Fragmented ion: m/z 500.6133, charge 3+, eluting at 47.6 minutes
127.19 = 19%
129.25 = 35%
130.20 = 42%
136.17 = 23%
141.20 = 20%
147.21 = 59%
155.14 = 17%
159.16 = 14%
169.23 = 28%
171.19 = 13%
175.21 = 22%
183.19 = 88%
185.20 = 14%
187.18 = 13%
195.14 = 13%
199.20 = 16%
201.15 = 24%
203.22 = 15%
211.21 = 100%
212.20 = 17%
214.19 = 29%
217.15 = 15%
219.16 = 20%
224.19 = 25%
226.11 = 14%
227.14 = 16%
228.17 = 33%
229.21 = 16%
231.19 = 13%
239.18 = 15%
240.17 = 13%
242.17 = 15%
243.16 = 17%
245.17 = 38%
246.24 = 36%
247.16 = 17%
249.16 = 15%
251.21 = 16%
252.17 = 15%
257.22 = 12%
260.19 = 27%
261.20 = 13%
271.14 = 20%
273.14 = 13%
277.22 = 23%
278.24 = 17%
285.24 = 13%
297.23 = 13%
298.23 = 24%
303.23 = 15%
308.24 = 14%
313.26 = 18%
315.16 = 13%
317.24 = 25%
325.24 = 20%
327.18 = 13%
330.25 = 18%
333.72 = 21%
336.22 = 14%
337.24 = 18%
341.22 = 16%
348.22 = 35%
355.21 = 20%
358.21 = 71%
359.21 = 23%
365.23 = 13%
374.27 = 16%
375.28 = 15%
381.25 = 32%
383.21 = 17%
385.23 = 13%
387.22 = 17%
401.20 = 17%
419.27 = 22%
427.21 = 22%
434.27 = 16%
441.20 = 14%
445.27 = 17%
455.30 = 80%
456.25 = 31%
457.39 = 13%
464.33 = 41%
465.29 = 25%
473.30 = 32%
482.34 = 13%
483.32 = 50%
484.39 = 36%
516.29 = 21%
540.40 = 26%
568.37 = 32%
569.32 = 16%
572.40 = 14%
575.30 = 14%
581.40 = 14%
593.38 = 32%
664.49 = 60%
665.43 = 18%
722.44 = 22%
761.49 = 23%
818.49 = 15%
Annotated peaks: y1 (147.21); y2 (246.24); y3 (317.24); y4 (464.33); y5 (593.38); y6 (664.49); y7 (761.49); y7²⁺ (381.25); y8 (818.49); b2 (211.21); b3 (358.21); b4 (455.30); b5 (568.37); y2-H2O (228.17); a2 (183.19); a3 (330.25); b3 M+1 (359.21); b4 M+1 (456.25)
Peptide matches:
1. PLFPLNGPAEFAVK, probability 99%
Theoretical neutral mass: 1498.8184 Da | Precursor error: -0.2 ppm | Matched intensity: 34% | Backbone bonds with an ion: 12 of 13 | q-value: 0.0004 | Organism: Apis mellifera | Residues whose order the peaks leave open: P1-L2

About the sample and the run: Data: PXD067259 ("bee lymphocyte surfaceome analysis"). Sample organism: Apis mellifera. Recorded for this sample: material: hemocytes; extract: cell-surface tryptic shaving peptides. Proteins were cut into peptides with trypsin. MS2 spectra: HCD, acquired on Orbitrap Exploris 240. Fragment tolerance: 0.5 m/z.